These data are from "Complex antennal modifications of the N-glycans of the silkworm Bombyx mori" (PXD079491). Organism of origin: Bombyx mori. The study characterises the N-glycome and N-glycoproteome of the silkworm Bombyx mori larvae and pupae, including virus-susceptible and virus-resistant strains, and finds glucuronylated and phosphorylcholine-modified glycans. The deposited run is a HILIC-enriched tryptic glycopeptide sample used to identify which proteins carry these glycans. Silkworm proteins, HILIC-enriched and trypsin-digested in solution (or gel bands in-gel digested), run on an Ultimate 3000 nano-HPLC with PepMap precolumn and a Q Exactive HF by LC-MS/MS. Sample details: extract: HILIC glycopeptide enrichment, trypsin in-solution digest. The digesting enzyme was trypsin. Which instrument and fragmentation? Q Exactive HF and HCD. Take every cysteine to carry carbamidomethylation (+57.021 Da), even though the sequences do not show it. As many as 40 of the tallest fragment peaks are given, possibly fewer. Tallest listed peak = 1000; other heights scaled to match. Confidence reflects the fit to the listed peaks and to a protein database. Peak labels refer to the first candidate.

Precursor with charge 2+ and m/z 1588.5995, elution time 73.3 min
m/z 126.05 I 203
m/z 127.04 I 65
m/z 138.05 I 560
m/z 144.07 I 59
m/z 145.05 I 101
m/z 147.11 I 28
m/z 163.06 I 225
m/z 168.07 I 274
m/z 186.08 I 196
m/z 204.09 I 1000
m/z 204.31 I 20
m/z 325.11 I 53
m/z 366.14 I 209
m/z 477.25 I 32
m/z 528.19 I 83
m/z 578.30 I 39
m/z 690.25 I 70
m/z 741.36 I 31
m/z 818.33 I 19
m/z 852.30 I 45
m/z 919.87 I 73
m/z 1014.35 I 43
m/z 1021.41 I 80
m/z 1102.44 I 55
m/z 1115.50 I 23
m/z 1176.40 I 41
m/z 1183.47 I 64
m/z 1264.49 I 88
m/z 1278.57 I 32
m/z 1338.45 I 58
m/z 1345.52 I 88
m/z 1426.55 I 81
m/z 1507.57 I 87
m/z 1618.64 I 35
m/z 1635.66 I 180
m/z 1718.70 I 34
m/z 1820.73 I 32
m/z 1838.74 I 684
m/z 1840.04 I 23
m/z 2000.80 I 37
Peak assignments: {"147.11": "y1+", "477.25": "y4+", "578.30": "y5+", "741.36": "y6+", "138.05": "oxonium HexNAc fragment", "144.07": "oxonium HexNAc fragment", "168.07": "oxonium HexNAc-2H2O", "186.08": "oxonium HexNAc-H2O", "204.09": "oxonium HexNAc", "366.14": "oxonium HexHexNAc", "528.19": "oxonium Hex2HexNAc", "818.33": "Y0++", "919.87": "Y1++", "1021.41": "Y2++", "1102.44": "Y3++", "1183.47": "Y4++", "1264.49": "Y5++", "1635.66": "Y0+", "1838.74": "Y1+"}
Suggested sequence: SNEDDYGN(+1540.53)YTCGLK, probability 0.90
Modifications: an N-glycan of composition HexNAc2Hex7 on N8
Elemental formula: C125H194N20O73S
Monoisotopic mass: 3175.1804 Da
Precursor error: +1.3 ppm
Intensity explained: 73%
Bonds covered: 4 of 13
Observed mass: 3175.184 Da